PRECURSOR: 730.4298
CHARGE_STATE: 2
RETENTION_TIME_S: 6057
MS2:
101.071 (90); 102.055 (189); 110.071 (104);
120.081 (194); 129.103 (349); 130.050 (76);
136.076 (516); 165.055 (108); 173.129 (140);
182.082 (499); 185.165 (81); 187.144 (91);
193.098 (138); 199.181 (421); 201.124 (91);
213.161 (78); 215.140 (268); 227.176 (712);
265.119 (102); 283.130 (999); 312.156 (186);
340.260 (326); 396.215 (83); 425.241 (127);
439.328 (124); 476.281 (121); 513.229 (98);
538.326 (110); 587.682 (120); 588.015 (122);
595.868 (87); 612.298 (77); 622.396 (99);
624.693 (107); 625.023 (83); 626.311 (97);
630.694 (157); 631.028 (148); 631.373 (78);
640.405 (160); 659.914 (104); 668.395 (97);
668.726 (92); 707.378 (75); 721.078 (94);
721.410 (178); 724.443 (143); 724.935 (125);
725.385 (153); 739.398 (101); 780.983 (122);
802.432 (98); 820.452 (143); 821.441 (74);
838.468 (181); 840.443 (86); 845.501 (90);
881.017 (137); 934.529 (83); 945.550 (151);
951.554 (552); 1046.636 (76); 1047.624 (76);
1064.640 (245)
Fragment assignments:
y1: 182.082
y2: 283.130
y3: 396.215
y7: 820.452
b2: 227.176
b3: 340.260
b4: 439.328
b6: 640.405
b9: 951.554
b10: 1064.640
y2-H2O: 265.119
y7-H2O: 802.432
b6-H2O: 622.396
b9-NH3: 934.529
b10-H2O: 1046.636
a2: 199.181
IV-CO internal: 185.165
LT-CO internal: 187.144
IV internal: 213.161
LT internal: 215.140
PVD internal: 312.156
PVDI internal: 425.241
PVDIL internal: 538.326
imm Y: 136.076
Peptide: LLIVSNPVDILTY
Reliability: high, 99%
PTMs: none | Chemical formula: C69H114N14O20 | Monoisotopic mass: 1458.8334 Da | Mass error: +8.0 ppm | Explained intensity: 56% | Cleavages seen: 8 of 12 | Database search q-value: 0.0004 | Measured neutral mass: 1458.845 Da | Stretches of unproven order: S5-N6, P7-D9

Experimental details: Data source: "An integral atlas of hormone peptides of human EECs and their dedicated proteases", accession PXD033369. The sample under study is from Homo sapiens. Sample details: genotype: wild type. Proteins were proteolysed with trypsin. Spectra from Orbitrap Exploris 480.